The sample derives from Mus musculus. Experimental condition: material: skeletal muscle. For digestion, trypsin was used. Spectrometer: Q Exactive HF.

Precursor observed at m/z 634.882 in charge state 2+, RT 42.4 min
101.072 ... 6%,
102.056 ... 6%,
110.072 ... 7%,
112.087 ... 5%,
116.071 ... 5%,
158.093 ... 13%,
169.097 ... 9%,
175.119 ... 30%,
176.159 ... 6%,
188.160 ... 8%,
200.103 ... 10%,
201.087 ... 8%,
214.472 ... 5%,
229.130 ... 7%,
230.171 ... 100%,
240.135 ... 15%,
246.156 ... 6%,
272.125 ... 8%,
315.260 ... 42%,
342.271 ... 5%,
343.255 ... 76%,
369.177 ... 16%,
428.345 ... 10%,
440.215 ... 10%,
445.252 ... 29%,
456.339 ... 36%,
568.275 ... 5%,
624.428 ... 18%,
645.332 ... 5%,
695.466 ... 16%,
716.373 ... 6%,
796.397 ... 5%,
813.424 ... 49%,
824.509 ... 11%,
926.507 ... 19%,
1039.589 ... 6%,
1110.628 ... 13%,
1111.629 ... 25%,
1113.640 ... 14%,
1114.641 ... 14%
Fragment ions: 175.119 [y1], 246.156 [y2], 445.252 [y4], 645.332 [y6], 716.373 [y7], 813.424 [y8], 926.507 [y9], 343.255 [b1], 456.339 [b2], 624.428 [b4], 695.466 [b5], 824.509 [b6], 158.093 [y1-NH3], 229.130 [y2-NH3], 796.397 [y8-NH3], 315.260 [a1], 428.345 [a2], 169.097 [int. PA], 200.103 [int. AQ], 201.087 [int. AE], 240.135 [int. PAA], 272.125 [int. AAE], 369.177 [int. PAAE], 440.215 [int. PAAEA], 568.275 [int. PAAEAQ], 101.072 [imm(Q)], 102.056 [imm(E)], 112.087 [imm(R-NH3)], 230.171 [tag ion]
Proposed peptide: (tmt)-LLPAAEAQAR
Match confidence: 0.99
Runners-up: none close
Mods: a TMT 6/10/11-plex tag on the N-terminus; Molecular formula: C53[13C]4H98N15[15N]O16; Share of listed intensity explained: 84%; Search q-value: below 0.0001; Taxon: Mus musculus; Observed mass: 1267.749 Da; Order not fixed by the main ion series: A7-Q8